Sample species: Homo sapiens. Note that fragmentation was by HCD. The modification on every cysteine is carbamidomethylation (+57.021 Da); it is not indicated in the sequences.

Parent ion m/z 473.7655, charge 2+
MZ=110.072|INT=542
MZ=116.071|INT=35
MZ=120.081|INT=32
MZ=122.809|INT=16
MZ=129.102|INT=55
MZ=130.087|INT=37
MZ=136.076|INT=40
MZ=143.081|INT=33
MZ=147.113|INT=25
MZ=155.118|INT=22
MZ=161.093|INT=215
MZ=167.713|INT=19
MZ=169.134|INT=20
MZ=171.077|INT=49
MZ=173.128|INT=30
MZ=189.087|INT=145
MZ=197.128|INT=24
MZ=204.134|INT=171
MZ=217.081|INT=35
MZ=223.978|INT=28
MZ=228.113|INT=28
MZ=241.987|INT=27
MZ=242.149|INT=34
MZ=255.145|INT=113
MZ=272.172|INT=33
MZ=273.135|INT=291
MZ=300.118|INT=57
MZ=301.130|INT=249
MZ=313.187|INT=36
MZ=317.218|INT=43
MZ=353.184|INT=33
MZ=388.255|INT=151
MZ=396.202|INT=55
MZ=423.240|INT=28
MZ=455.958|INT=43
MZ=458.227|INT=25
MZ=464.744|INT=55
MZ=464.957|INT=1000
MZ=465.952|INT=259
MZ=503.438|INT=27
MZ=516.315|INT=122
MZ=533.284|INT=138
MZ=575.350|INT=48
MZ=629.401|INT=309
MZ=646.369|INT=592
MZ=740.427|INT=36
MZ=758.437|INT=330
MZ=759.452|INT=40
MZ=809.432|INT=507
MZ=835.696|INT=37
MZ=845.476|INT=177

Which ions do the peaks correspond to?
147.113 y1 +K, 204.134 y2 +G, 317.218 y3 +L, 388.255 y4 +A, 516.315 y5 +Q, 629.401 y6 +L, 758.437 y7 +E, 845.476 y8 +S, 423.240 y8 2+, 189.087 b2 +TS, 129.102 y1-H2O, 130.087 y1-NH3, 740.427 y7-H2O, 171.077 b2-H2O, 300.118 b3-H2O, 161.093 a2, 242.149 internal-ALG, 313.187 internal-LQA, 458.227 internal-SELQ

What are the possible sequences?
#1 TSELQALGK	0.99

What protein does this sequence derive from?
17-beta-hydroxysteroid dehydrogenase 13 (HSD17B13, Q7Z5P4), residues 200 to 208.